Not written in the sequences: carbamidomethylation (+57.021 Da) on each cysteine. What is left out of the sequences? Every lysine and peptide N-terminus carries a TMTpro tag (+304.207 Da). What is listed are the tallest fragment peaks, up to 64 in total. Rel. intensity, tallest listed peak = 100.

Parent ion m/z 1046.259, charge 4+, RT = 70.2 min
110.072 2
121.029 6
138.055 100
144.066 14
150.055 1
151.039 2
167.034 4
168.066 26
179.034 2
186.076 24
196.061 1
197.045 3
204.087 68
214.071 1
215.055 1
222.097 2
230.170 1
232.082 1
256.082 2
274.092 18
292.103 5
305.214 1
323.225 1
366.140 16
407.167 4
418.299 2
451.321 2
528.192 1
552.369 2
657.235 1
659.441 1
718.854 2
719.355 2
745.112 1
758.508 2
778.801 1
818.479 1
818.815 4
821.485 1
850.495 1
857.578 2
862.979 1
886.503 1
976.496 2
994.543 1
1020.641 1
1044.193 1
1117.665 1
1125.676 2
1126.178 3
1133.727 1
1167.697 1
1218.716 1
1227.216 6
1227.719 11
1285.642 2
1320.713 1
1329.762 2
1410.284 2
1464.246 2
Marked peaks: 451.321: y1 | 552.369: y2 | 418.299: b1 | 659.441: b3 | 758.508: b4 | 857.578: b5 | 1020.641: b6 | 1133.727: b7 | 138.055: HexNAc fragment | 144.066: HexNAc fragment | 168.066: HexNAc-2H2O | 186.076: HexNAc-H2O | 204.087: HexNAc | 366.140: HexHexNAc | 528.192: Hex2HexNAc | 818.479: Y1(3+) | 1125.676: Y0(2+) | 1227.216: Y1(2+) | 110.072: imm. H | 305.214: tag ion | 818.815: Y1(3+) iso1 | 1126.178: Y0(2+) iso1 | 1227.719: Y1(2+) iso1
Rank 1: LLQVVYLHSNNITK plus an N-glycan near 1931 Da; its composition is open, taking the precursor as the M+1 isotope peak 90%
Precursor neutral mass: 4181.007 Da

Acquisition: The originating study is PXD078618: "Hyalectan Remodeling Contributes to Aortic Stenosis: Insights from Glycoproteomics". The sample was taken from Homo sapiens. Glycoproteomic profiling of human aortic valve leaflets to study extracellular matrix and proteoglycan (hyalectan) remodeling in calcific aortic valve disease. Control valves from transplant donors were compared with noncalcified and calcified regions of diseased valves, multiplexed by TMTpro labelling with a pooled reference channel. Experimental condition: material: aortic valve leaflet; extract: guanidine HCl extract, glycopeptide enriched (HILIC-Z); multiplexed groups: control valve, noncalcified and calcified regions of diseased valve, pooled reference. Cleavage enzyme: trypsin. The instrument was Orbitrap Ascend, and the fragmentation method was HCD.